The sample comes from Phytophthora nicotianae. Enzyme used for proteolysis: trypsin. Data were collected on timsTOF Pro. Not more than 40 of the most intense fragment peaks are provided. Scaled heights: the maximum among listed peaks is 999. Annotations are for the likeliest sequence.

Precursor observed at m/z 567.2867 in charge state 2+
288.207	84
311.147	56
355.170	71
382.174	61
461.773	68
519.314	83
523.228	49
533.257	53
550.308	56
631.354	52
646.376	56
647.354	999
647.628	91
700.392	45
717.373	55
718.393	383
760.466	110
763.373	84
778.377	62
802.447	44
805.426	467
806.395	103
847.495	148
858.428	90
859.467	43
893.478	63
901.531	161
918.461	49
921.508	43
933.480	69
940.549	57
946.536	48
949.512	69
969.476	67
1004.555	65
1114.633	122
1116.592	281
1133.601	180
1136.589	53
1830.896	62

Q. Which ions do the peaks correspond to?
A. 288.207 -> y2 +LR; 550.308 -> y4 +FD; 647.354 -> y5 +P; 718.393 -> y6 +A; 805.426 -> y7 +S; 933.480 -> y8 +Q; 700.392 -> y6-H2O

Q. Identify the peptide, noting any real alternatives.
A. EAQSAPFDLR
Certainty: 99%
Other candidates: nothing close

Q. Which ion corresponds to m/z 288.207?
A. That's y2 at m/z 288.207, in other words the last 2 residues (LR), charge 1+.